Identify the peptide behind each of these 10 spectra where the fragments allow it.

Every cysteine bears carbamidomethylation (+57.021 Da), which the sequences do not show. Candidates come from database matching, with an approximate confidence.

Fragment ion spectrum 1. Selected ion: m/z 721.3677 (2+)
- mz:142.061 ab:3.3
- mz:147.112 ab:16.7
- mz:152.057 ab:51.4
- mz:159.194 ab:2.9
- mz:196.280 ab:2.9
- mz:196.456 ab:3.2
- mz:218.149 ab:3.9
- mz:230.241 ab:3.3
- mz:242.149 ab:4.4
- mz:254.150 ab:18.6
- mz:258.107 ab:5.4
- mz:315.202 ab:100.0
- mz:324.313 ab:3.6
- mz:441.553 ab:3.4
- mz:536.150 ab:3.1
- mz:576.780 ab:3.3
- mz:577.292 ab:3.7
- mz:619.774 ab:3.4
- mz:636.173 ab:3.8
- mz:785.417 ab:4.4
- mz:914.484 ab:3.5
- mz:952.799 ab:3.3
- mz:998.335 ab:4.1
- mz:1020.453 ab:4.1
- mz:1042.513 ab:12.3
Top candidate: ASLQEQENNIPAK, probability 0.90
Precursor error: -0.0 ppm
Precursor neutral mass: 1440.721 Da
Identified fragments: 147.112 -> y1, 218.149 -> y2, 242.149 -> internal LQ, 254.150 -> b3-H2O, 258.107 -> internal QE, 315.202 -> y3, 576.780 -> y10-H2O 2+, 785.417 -> y7, 1042.513 -> y9

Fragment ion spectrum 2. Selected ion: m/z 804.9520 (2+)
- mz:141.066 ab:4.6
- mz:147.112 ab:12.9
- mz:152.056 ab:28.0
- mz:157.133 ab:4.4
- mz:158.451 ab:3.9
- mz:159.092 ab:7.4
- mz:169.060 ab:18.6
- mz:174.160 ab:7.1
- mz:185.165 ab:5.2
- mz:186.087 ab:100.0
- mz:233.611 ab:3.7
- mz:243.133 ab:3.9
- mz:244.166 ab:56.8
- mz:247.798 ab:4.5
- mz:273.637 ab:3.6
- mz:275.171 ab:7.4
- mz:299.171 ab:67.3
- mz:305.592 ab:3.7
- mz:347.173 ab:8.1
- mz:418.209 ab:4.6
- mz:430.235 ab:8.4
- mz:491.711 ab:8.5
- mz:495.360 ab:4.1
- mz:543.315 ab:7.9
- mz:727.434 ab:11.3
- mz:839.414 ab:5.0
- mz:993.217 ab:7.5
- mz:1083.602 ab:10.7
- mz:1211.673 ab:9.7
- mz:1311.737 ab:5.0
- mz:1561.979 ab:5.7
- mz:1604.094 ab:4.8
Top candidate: GQLVQDQIALLADPK, probability 0.99
Precursor error: +0.7 ppm
Precursor neutral mass: 1607.889 Da
Identified fragments: 147.112 -> y1, 169.060 -> b2-NH3, 186.087 -> b2, 244.166 -> y2, 299.171 -> b3, 430.235 -> y4, 543.315 -> y5, 727.434 -> y7, 1083.602 -> y10, 1211.673 -> y11

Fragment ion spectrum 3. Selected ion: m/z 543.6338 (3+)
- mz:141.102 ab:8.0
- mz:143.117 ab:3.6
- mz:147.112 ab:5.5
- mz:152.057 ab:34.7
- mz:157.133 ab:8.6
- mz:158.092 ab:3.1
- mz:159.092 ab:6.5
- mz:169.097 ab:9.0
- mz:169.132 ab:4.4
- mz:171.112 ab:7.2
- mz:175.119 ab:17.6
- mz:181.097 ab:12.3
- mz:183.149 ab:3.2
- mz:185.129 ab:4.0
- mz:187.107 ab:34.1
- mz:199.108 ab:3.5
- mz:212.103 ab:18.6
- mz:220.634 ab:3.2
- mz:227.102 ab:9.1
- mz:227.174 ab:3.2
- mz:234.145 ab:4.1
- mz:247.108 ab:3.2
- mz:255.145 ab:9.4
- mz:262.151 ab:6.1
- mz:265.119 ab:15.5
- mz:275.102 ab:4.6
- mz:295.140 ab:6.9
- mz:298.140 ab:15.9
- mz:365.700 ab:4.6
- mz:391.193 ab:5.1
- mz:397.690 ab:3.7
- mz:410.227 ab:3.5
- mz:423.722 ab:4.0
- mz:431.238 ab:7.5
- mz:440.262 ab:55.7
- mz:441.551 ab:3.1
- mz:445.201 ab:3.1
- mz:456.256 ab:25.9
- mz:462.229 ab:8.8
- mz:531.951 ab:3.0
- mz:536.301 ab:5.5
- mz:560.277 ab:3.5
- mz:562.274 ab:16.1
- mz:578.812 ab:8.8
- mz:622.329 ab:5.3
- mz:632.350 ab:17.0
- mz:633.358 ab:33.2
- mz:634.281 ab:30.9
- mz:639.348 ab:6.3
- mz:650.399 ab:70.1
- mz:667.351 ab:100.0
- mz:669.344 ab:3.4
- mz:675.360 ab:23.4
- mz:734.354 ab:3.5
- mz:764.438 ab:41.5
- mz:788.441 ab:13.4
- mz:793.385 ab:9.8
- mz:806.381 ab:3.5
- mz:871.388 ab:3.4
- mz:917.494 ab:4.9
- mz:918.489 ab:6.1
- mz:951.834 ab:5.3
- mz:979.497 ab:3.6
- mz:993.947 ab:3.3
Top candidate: RDLAPNPTNPLPAPR, probability 0.90
Precursor error: +0.1 ppm
Precursor neutral mass: 1627.880 Da
Identified fragments: 141.102 -> internal AP-CO, 157.133 -> internal LA-CO, 158.092 -> y1-NH3, 169.097 -> internal AP, 171.112 -> internal PT-CO, 175.119 -> y1, 181.097 -> internal PT-H2O, 185.129 -> internal LA, 199.108 -> internal PT, 212.103 -> internal PN, 220.634 -> y4 2+, 255.145 -> y2-NH3, 440.262 -> y4, 456.256 -> b4, 578.812 -> y11-NH3 2+, 650.399 -> y6, 667.351 -> b6, 764.438 -> y7, 979.497 -> b9

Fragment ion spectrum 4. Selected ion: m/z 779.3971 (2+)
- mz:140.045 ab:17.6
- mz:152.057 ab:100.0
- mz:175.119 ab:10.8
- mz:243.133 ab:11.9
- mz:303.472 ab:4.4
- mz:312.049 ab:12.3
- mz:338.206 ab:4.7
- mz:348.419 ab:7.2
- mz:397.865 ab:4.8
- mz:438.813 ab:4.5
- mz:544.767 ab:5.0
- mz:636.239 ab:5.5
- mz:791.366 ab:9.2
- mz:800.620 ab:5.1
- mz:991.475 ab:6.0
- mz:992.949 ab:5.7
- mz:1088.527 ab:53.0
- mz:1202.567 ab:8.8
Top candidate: ELLNPTVNVSSNDR, probability 0.90
Precursor error: +0.1 ppm
Precursor neutral mass: 1556.780 Da
Identified fragments: 175.119 -> y1, 243.133 -> b2, 338.206 -> b3-H2O, 544.767 -> y10 2+, 791.366 -> y7, 991.475 -> y9, 1088.527 -> y10, 1202.567 -> y11

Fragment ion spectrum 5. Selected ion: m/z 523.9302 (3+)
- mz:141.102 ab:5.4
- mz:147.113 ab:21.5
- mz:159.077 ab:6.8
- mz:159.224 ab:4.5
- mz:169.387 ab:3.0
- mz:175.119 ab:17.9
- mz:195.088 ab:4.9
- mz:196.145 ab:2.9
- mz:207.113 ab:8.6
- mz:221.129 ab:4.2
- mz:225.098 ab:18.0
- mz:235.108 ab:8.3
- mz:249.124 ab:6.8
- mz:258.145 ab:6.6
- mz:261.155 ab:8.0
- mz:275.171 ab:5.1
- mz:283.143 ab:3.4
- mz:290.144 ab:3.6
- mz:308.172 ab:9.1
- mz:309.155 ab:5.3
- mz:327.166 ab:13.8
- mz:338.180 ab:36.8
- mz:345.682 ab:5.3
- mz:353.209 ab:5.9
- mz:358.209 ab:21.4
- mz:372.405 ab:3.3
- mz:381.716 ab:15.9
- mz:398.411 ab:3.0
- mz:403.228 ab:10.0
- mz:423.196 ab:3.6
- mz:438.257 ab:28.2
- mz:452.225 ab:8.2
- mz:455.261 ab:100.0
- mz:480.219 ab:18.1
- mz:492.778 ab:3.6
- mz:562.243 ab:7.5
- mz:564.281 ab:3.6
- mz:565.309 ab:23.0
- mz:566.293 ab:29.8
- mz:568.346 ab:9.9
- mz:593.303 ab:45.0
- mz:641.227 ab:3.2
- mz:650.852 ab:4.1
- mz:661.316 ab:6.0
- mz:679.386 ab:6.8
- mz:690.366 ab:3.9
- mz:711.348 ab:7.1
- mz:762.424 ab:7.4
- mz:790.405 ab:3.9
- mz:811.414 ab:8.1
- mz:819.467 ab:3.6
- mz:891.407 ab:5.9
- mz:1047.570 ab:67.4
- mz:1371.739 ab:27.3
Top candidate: KSSSGDVTEIYIDR, probability 0.90
Precursor error: +0.4 ppm
Precursor neutral mass: 1568.769 Da
Identified fragments: 175.119 -> y1, 275.171 -> a3, 290.144 -> y2, 403.228 -> y3, 562.243 -> b6, 566.293 -> y4, 661.316 -> b7, 679.386 -> y5, 790.405 -> y6-H2O, 891.407 -> b9

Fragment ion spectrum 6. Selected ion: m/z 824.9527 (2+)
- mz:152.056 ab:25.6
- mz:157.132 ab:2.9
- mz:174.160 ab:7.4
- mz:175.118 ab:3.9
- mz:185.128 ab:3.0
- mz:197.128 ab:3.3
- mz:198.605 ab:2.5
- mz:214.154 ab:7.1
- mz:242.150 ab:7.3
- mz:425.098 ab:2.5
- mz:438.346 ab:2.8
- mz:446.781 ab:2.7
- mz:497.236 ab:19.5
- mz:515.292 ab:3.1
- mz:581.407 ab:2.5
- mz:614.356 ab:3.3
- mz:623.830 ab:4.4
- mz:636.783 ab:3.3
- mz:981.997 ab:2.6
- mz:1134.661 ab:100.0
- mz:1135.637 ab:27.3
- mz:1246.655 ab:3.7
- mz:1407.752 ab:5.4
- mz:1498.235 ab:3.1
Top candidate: QLASDPPNVIVATPAR, probability 0.90
Precursor error: -2.2 ppm
Precursor neutral mass: 1647.891 Da
Identified fragments: 157.132 -> internal LA-CO, 175.118 -> y1, 185.128 -> internal LA, 214.154 -> a2, 242.150 -> b2, 497.236 -> b5-H2O, 515.292 -> y5, 614.356 -> y6, 1134.661 -> y11, 1407.752 -> y14

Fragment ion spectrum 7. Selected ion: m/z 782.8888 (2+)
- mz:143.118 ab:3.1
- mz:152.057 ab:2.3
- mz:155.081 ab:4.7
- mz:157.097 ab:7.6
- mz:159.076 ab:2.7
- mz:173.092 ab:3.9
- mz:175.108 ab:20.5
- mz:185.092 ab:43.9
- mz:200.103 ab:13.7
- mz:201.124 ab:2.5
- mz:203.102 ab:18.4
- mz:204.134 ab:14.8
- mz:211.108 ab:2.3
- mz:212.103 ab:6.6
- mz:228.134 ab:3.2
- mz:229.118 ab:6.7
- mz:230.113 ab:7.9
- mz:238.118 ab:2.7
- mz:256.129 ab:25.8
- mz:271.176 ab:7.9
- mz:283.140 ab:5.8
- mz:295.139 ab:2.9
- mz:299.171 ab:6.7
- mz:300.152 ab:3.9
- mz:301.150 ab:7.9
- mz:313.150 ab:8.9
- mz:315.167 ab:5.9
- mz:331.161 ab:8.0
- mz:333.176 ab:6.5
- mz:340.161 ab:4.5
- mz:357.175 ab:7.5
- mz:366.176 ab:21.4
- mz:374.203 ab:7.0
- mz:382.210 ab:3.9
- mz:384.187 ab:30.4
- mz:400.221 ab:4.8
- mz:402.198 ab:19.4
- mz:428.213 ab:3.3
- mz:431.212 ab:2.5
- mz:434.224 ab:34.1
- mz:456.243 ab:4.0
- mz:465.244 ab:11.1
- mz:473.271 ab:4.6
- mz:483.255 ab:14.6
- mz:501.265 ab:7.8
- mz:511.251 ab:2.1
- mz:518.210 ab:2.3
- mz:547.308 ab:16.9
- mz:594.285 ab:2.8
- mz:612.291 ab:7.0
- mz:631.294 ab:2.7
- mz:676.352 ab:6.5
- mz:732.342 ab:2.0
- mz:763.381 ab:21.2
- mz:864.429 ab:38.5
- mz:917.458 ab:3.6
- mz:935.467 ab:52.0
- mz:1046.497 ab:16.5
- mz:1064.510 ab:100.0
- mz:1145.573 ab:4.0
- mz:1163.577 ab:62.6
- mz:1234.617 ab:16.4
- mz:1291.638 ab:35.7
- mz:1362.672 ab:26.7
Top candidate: TTAGAVEATSEITEGK, probability 0.99
Precursor error: +0.2 ppm
Precursor neutral mass: 1563.763 Da
Identified fragments: 155.081 -> internal TA-H2O, 173.092 -> internal TA, 175.108 -> a2, 185.092 -> b2-H2O, 200.103 -> internal AGA, 201.124 -> internal VE-CO, 203.102 -> b2, 204.134 -> y2, 211.108 -> internal VE-H2O, 212.103 -> internal TAG-H2O, 228.134 -> internal GAV, 229.118 -> internal VE, 230.113 -> internal TAG, 256.129 -> b3-H2O, 299.171 -> internal AGAV, 300.152 -> internal AVE, 301.150 -> internal TAGA, 313.150 -> b4-H2O, 315.167 -> y3-H2O, 331.161 -> b4, 333.176 -> y3, 357.175 -> internal GAVE, 374.203 -> a5, 384.187 -> b5-H2O, 402.198 -> b5, 431.212 -> internal TSEI, 434.224 -> y4, 473.271 -> a6, 483.255 -> b6-H2O, 501.265 -> b6, 547.308 -> y5, 676.352 -> y6, 763.381 -> y7, 864.429 -> y8, 917.458 -> y9-H2O, 935.467 -> y9, 1046.497 -> y10-H2O, 1064.510 -> y10, 1145.573 -> y11-H2O, 1163.577 -> y11, 1234.617 -> y12, 1291.638 -> y13, 1362.672 -> y14

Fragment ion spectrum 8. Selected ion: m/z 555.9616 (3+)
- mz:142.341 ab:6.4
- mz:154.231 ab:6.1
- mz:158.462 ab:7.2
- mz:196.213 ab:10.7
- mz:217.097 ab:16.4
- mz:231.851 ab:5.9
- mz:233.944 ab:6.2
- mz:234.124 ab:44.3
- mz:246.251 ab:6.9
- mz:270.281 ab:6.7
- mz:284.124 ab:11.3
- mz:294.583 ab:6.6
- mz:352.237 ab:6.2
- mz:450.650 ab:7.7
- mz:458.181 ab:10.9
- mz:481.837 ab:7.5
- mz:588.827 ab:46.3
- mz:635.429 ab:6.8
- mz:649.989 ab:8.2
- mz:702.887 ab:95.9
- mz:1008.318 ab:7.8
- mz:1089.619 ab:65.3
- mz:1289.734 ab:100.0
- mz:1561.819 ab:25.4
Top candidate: NFDLSPGVLRFSASR, probability 0.90
Precursor error: -0.3 ppm
Precursor neutral mass: 1664.863 Da
Identified fragments: 234.124 -> a2, 588.827 -> y11 2+, 702.887 -> y13 2+, 1089.619 -> y10, 1289.734 -> y12

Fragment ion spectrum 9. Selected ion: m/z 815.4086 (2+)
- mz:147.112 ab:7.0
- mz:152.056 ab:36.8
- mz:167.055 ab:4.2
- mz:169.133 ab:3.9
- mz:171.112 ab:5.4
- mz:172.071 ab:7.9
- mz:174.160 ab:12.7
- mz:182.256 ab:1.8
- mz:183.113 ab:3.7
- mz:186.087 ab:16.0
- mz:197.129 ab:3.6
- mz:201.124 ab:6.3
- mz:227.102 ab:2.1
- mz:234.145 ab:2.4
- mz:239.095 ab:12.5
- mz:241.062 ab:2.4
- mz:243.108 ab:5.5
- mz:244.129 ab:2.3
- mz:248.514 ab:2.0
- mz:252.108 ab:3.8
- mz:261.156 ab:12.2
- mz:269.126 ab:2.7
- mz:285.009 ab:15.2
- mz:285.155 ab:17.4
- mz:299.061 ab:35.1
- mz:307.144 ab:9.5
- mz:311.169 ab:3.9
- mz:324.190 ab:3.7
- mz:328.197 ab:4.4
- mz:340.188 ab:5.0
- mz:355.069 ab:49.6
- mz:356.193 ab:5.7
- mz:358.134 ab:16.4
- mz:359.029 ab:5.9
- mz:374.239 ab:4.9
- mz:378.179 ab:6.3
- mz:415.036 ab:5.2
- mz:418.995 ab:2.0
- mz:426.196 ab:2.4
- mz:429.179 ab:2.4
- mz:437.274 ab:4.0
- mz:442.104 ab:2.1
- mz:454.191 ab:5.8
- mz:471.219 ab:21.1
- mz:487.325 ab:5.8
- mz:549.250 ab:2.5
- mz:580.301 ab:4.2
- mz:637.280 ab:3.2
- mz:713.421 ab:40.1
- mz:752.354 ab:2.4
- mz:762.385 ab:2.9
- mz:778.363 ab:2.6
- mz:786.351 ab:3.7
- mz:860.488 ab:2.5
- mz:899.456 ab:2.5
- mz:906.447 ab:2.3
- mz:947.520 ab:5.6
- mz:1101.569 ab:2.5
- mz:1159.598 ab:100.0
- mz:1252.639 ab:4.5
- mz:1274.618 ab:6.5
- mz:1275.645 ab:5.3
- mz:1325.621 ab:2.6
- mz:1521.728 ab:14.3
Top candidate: IGNADPDSFPELLNK, probability 0.99
Precursor error: -1.2 ppm
Precursor neutral mass: 1628.803 Da
Identified fragments: 147.112 -> y1, 171.112 -> b2, 172.071 -> internal GN, 186.087 -> internal NA, 227.102 -> internal PE, 243.108 -> internal GNA, 244.129 -> y2-NH3, 261.156 -> y2, 285.155 -> b3, 328.197 -> a4, 340.188 -> internal PEL, 356.193 -> b4, 358.134 -> internal GNAD, 374.239 -> y3, 454.191 -> b5-NH3, 471.219 -> b5, 487.325 -> y4, 580.301 -> y10 2+, 713.421 -> y6, 860.488 -> y7, 947.520 -> y8, 1159.598 -> y10, 1274.618 -> y11

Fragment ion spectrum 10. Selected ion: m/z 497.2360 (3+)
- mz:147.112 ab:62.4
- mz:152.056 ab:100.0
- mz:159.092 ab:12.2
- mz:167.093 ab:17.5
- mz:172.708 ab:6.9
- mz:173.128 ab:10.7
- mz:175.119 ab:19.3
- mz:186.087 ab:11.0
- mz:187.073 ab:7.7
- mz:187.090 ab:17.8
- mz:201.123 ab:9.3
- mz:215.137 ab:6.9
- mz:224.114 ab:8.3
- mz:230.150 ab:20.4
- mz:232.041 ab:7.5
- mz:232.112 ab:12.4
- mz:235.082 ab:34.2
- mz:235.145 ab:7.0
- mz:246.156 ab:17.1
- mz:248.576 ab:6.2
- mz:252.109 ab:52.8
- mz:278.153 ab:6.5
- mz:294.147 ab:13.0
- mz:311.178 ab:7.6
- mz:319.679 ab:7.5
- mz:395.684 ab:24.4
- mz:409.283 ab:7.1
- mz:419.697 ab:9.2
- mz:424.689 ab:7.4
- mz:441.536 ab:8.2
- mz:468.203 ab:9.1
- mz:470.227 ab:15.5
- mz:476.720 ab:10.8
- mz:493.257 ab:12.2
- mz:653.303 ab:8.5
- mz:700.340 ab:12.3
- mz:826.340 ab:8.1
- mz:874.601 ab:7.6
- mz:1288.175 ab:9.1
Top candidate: NHFSTLHDM[+15.9949]IMK, probability 0.70 / NHFSTLHDMIM[+15.9949]K, probability 0.25
Precursor neutral mass: 1488.686 Da
Identified fragments, assuming the first: 147.112 -> y1, 224.114 -> a2, 235.082 -> b2-NH3, 252.109 -> b2, 278.153 -> y2, 395.684 -> y6 2+, 468.203 -> b4-H2O, 476.720 -> b8 2+, 653.303 -> y5, 700.340 -> b6

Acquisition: The sample analysed here came from Caenorhabditis elegans. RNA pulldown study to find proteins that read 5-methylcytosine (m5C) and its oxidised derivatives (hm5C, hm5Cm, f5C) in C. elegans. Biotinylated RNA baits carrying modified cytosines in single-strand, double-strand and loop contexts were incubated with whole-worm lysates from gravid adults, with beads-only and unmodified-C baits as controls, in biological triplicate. The proteins were cleaved with trypsin. Recorded on Q Exactive. Fragment m/z values are singly charged equivalents where a charge could be assigned, and as recorded otherwise.